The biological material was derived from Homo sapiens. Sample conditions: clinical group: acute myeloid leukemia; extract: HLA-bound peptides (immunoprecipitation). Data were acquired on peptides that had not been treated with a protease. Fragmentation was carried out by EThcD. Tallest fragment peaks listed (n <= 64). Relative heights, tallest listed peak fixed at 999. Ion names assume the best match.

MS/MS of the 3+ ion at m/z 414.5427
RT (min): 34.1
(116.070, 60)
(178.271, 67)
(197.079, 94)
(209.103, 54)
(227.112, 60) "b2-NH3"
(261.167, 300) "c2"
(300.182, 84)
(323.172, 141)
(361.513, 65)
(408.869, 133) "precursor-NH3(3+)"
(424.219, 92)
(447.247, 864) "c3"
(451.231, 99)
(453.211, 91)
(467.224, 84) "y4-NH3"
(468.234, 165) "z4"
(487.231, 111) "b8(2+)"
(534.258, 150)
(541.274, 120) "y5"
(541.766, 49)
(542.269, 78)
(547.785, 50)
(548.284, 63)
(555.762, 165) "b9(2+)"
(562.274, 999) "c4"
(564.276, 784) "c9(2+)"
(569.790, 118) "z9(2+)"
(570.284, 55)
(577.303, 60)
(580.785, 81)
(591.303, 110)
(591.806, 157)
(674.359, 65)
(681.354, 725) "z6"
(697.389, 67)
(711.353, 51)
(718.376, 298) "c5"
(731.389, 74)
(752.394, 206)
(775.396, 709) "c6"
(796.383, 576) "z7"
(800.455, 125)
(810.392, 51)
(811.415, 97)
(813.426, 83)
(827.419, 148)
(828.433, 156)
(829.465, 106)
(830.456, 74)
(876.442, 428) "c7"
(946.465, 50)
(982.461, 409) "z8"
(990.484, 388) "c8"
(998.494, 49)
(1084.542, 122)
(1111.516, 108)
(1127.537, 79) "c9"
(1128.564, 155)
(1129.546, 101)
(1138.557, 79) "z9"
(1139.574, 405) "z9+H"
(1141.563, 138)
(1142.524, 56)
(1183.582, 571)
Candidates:
1. SRWDRGTNHL [99%]
Chemical formula: C52H80N20O16 | Theoretical neutral mass: 1240.6061 Da | Explained intensity: 65% | Bond coverage: 9 of 9 | Species: Homo sapiens | Stretches of unproven order: none